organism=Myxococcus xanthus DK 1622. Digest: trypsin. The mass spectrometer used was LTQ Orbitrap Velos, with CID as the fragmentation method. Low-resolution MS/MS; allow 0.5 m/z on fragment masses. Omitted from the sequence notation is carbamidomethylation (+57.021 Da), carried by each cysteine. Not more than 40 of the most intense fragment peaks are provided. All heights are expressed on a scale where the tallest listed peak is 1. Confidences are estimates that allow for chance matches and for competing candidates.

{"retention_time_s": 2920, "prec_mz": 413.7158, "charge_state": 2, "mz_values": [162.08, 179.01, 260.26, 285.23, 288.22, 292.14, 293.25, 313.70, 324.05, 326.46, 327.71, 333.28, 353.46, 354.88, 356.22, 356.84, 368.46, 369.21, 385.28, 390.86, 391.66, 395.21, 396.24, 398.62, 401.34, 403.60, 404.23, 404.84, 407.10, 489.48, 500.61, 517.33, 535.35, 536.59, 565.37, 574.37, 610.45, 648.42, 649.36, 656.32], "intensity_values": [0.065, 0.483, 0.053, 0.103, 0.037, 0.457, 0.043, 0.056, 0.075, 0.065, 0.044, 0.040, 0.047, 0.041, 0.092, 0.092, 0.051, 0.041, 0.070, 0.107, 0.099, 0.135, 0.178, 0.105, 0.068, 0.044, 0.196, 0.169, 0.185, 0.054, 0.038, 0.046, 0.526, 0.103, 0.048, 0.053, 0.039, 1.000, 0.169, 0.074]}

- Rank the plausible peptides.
  1) GLGHAVLC [99%]

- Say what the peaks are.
  179.01 = y1, 292.14 = y2, 385.28 = y7^2, 404.84 = prec-H2O^2, 517.33 = b6-H2O, 535.35 = b6, 648.42 = b7, 649.36 = b7+i, 656.32 = y6